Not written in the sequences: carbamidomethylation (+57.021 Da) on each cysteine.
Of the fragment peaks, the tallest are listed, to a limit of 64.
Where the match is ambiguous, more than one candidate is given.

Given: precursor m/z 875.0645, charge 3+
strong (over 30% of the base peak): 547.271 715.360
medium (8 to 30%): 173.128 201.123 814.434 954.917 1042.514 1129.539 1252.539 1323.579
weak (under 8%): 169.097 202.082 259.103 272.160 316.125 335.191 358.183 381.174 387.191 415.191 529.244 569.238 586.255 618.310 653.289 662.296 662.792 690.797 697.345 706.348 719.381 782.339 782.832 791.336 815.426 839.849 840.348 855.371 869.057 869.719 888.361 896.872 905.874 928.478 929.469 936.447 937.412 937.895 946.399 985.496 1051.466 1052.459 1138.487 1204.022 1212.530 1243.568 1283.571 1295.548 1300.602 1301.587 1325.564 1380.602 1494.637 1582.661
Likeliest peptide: SLADYRTEDSNAGNSGGNVPAPDSTK
Confidence: 99%
Calculated monoisotopic mass: 2622.1794 Da | Explained intensity: 87% | Order not shown by the fragments: S1-L2, Y5-R6, T7-E8, P22-D23, S24-K26
Fragment matches: 169.097 int(PA), 173.128 a_2, 201.123 b_2, 202.082 int(SN), 259.103 int(GNS), 272.160 b_3, 316.125 int(GNSG), 335.191 y_3, 358.183 y_7++, 381.174 int(PAPD), 387.191 b_4, 547.271 y_5, 618.310 y_6, 653.289 b_12-H2O++, 662.296 b_12++, 662.792 b_12++ 13C, 690.797 b_13++, 697.345 y_7-H2O, 706.348 b_6, 715.360 y_7, 782.339 b_15-H2O++, 782.832 b_15-NH3++, 791.336 b_15++, 814.434 y_8, 839.849 b_17-NH3++, 840.348 b_17-NH3++ 13C, 869.057 precursor-H2O+++, 896.872 b_18-NH3++, 928.478 y_9, 936.447 b_8, 946.399 b_19-NH3++, 954.917 b_19++, 985.496 y_10, 1042.514 y_11, 1051.466 b_9, 1129.539 y_12, 1138.487 b_10, 1243.568 y_13, 1252.539 b_11, 1283.571 y_14-NH3, 1300.602 y_14, 1323.579 b_12, 1380.602 b_13, 1494.637 b_14

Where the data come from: The biological source of the sample is Homo sapiens. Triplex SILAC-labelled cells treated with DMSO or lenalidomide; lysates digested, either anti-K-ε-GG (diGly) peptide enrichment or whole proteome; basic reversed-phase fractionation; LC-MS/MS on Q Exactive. Digestion of the proteins employed trypsin. The spectra were recorded with HCD fragmentation.